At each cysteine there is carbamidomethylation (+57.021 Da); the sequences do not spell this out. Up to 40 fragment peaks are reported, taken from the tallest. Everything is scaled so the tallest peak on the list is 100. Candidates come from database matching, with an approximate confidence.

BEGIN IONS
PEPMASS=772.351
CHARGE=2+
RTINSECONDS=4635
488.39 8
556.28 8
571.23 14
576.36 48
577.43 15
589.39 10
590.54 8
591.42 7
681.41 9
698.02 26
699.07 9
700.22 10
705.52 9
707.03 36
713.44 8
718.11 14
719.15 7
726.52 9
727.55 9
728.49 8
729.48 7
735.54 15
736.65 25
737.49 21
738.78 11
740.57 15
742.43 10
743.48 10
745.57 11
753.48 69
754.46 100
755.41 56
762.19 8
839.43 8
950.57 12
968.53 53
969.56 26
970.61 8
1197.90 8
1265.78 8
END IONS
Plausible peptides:
1) VHVSEEGTEPEAM[+15.9949]L (prob. 0.90)
Modifications: oxidation on M13 | Calculated mass: 1542.6872 Da | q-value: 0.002 | Precursor neutral mass: 1542.687 Da
Fragment matches:
m/z 968.53: b9
m/z 576.36: y5
m/z 707.03: b13 2+
m/z 969.56: b9 isotope
m/z 577.43: y5 isotope
m/z 950.57: b9-H2O
m/z 705.52: y6
m/z 681.41: b6
m/z 839.43: b8
m/z 1265.78: b12

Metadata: organism=Homo sapiens. Sample details: material: carotid atherosclerotic plaque tissue; clinical group: carotid atherosclerosis; method: SDS-PAGE in-gel tryptic digest, label-free LC-MS/MS; fraction: gel band 18. Protease: trypsin. These are CID spectra. The fragment scans are low resolution (about ±0.5 m/z).